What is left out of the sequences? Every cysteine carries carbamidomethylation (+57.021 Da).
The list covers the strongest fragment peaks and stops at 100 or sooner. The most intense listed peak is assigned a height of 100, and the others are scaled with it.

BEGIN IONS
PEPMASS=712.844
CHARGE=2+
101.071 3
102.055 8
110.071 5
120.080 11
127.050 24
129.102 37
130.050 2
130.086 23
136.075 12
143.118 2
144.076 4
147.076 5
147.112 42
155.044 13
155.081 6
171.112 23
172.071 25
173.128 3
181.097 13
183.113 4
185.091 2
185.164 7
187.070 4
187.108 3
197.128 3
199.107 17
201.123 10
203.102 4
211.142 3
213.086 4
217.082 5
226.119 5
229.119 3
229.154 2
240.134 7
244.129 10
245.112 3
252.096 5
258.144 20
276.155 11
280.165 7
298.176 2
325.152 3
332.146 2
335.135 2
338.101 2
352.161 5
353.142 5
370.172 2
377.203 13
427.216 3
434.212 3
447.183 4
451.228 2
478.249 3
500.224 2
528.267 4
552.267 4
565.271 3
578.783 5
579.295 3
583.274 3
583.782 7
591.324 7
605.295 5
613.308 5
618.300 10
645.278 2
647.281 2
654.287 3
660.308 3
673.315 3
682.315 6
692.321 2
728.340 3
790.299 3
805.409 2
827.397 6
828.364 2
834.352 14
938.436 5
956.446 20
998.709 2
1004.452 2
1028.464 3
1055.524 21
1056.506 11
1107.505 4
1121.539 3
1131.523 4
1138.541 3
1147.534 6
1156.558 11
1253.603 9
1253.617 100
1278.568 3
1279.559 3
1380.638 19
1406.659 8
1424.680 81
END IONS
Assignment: GNPTVEVDLTTEK, carrying a sodium ion in place of a proton (+21.982 Da) at an undetermined site
Certainty: probable
From protein: phosphopyruvate hydratase (DASC09_020680, A0AAV5QIS0)
Location: 16-28
Marked peaks: 102.055 (imm(E)); 129.102 (y1-H2O+); 130.086 (y1-NH3+); 144.076 (a2+); 147.112 (y1+); 155.044 (b2-NH3+); 171.112 (int PT-CO); 172.071 (b2+); 173.128 (int TV-CO); 181.097 (int PT-H2O); 183.113 (int TV-H2O); 185.091 (int TT-H2O); 199.107 (int PT); 201.123 (int TV); 203.102 (int TT); 229.119 (int VE); 252.096 (b3-NH3+); 258.144 (y2-H2O+); 276.155 (y2+); 280.165 (int PTV-H2O); 298.176 (int PTV); 332.146 (int TTE); 352.161 (b4-H2O+); 353.142 (b4-NH3+); 370.172 (b4+); 377.203 (y3+); 427.216 (int PTVE); 451.228 (b5-H2O+); 478.249 (y4+); 528.267 (y9++); 578.783 (y10++); 591.324 (y5+); 618.300 (y11-H2O++); 728.340 (y6+); 827.397 (y7+); 834.352 (b8+); 938.436 (y8-H2O+); 956.446 (y8+); 1055.524 (y9+); 1131.523 (b11-H2O+); 1138.541 (y10-H2O+); 1156.558 (y10+); 1253.617 (y11+); 1278.568 (b12+); 1424.680 (precursor+)

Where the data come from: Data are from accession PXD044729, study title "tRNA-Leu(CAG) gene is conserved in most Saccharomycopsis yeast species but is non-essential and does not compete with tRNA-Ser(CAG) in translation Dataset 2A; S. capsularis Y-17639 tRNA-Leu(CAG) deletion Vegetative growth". Sample from Saccharomycopsis capsularis. The study asks whether the conserved tRNA-Leu(CAG) gene in Saccharomycopsis yeasts, which translate CUG as serine, contributes to leucine translation at CUG codons. This dataset covers proteomics of an S. capsularis strain with the single tRNA-Leu(CAG) gene deleted, grown vegetatively, to check the amino acid identity at CUG sites. Cells from YPD agar (3 days, 25°C) lysed and digested with LysC/trypsin using the Preomics iST kit (whole lysate or iST fractionation); C18 nanoLC with an ACN gradient; Q Exactive data-dependent top-12 HCD acquisition. Conditions of this sample: strain: NRRL Y-17639; genotype: tRNA-Leu(CAG) deletion; material: cells; medium: YPD agar; time: 3 days vegetative growth. The protease used was trypsin. Analysis was carried out on Q Exactive. Peaks come from MaxQuant's processed lists, in which most multiply charged fragments are given as 1+.